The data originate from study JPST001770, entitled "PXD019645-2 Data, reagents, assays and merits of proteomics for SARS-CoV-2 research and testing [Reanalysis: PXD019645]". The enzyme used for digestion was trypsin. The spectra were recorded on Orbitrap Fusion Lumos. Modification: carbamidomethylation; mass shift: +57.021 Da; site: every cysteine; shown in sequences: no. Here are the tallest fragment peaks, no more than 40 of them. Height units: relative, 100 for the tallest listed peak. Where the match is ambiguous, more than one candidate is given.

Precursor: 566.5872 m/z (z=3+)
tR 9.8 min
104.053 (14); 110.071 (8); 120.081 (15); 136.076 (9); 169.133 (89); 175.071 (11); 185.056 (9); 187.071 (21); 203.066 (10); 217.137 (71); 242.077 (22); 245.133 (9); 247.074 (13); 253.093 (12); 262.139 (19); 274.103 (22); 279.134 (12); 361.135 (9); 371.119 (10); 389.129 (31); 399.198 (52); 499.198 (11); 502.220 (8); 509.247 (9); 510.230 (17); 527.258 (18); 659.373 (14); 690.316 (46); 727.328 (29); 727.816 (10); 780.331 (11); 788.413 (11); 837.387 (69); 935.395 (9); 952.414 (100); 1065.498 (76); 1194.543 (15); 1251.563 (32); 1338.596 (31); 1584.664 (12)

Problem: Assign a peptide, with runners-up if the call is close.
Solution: IMDSGELDFYQHDK
Confidence: almost certain, 99%

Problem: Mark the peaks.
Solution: 104.053 [immonium M], 110.071 [immonium H], 120.081 [immonium F], 136.076 [immonium Y], 175.071 [int(DS-CO)], 185.056 [int(DS-H2O)], 187.071 [int(GE)], 203.066 [int(DS)], 217.137 [a2], 245.133 [b2], 247.074 [int(MD)], 253.093 [int(HD)], 262.139 [y2], 274.103 [int(SGE)], 389.129 [int(DSGE)], 399.198 [y3], 509.247 [y4-H2O], 510.230 [y4-NH3], 527.258 [y4], 690.316 [y5], 837.387 [y6], 935.395 [y7-NH3], 952.414 [y7], 1065.498 [y8], 1194.543 [y9], 1251.563 [y10], 1338.596 [y11], 1584.664 [y13]

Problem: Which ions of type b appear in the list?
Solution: b2.

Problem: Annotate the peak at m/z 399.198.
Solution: m/z 399.198 is identified as y3, representing the last 3 residues (HDK), charge 1+.

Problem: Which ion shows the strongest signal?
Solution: You are looking at y7 at m/z 952.414, which corresponds to the last 7 residues (DFYQHDK), charge 1+.